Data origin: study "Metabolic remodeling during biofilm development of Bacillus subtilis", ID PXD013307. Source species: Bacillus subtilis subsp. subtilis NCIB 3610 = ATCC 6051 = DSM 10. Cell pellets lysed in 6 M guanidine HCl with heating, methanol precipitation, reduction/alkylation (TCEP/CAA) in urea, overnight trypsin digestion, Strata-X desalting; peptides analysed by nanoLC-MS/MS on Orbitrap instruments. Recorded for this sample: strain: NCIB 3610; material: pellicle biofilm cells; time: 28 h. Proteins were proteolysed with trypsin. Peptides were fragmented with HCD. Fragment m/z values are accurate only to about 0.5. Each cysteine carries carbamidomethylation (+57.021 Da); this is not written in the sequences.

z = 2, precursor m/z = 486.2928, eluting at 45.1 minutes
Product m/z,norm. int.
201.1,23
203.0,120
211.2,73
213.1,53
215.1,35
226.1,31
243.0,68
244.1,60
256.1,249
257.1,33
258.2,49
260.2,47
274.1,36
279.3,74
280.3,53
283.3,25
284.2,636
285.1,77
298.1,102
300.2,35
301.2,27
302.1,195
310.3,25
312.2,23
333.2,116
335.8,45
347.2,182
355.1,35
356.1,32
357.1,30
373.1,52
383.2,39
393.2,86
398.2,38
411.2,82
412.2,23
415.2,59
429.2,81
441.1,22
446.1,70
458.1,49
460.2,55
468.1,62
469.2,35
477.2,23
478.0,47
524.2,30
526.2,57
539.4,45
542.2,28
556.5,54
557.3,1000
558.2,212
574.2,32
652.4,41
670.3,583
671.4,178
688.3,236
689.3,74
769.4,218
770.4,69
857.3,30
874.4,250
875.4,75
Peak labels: b2 at 203.0, y2 at 260.2, a3 at 274.1, b3-18 at 284.2, b3 at 302.1, y3 at 347.2, b4 at 415.2, y8(2+) at 429.2, y4 at 460.2, y5 at 557.3, y5 isotope at 558.2, y6-18 at 652.4, y6 at 670.3, y6 isotope at 671.4, y7 at 769.4, y7 isotope at 770.4
Top candidate: DSVLPISLK, probability 99%
Modifications: none
Formula: C44H78N10O14
Bonds covered: 7 of 8
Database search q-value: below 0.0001
Taxon: Bacillus subtilis